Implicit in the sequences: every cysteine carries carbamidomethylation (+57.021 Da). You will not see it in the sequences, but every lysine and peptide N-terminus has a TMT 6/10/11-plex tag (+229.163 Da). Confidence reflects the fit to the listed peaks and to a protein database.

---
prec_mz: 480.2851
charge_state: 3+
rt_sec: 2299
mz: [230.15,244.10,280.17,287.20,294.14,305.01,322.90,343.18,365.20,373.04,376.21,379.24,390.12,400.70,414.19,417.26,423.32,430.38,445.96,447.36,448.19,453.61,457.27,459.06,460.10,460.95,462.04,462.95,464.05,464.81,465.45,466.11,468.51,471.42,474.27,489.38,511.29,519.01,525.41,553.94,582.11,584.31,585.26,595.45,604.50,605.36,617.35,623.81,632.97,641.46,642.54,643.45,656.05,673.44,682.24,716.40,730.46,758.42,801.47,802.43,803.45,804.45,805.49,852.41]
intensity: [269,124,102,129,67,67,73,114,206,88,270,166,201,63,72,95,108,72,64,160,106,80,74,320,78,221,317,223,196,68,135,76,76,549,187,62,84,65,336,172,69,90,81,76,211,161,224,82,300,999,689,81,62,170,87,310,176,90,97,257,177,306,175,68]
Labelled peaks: y4 (390.12), y6 +YE (682.24), y8 +GL (852.41), b1(2+) +K (294.14), b2(2+) +G (322.90), b3(2+) +L (379.24), b4(2+) +Y (460.95), b5(2+) +E (525.41), b6(2+) +G (553.94), b7(2+) +T (604.50), b8(2+) +G (632.97), b7-H2O(2+) (595.45)
Proposed peptide: KGLYEGTGR
Assignment confidence: firm
Elemental formula: C58[13C]8H109N15[15N]2O18 | Monoisotopic mass: 1437.8346 Da | Intensity explained: 18% | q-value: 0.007 | Neutral mass: 1437.833 Da

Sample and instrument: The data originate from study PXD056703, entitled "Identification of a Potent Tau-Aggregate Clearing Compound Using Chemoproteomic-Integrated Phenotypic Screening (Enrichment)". The biological material was derived from Homo sapiens. The sample: strain: SH-SY5Y; material: cell lysate; extract: streptavidin enrichment of probe-labelled proteins. Proteolysis: trypsin. Spectra from Orbitrap Fusion Lumos, fragmentation method CID. Fragment tolerance: 0.5 m/z.